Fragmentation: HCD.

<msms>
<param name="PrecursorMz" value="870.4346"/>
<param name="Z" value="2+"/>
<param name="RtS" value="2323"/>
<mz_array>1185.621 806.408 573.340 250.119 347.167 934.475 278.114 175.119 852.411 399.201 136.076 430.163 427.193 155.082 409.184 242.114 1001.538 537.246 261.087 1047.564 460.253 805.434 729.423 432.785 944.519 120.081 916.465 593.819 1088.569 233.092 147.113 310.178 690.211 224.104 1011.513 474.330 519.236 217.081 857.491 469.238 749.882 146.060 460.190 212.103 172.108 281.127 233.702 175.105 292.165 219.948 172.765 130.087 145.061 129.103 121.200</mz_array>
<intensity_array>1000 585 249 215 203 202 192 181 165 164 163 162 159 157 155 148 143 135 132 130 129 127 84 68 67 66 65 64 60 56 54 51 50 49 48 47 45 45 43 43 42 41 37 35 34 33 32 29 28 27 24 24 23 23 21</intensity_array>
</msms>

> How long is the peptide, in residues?
20 residues long.

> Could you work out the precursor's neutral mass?
Using (m/z − 1.00728) × 2, the mass is 1738.855 Da.

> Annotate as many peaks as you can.
  1185.621 y12
  806.408 y18^2
  573.340 y5
  347.167 y3
  175.119 y1
  399.201 a6
  427.193 b6
  155.082 internal PG
  409.184 b6-H2O
  242.114 internal PGS
  1001.538 y10
  537.246 b8-H2O
  460.253 y4
  729.423 y7
  944.519 y9
  1088.569 y11
  224.104 internal PGS-H2O
  857.491 y8
  145.061 internal GS

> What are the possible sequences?
GAPGSGGAPSGSQGVLIGDR (0.99)

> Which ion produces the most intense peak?
The identity of the m/z 1185.621 peak is y12: the last 12 residues (PSGSQGVLIGDR), charge 1+.

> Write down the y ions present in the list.
y1, y3, y4, y5, y7, y8, y9, y10, y11, y12 and y18.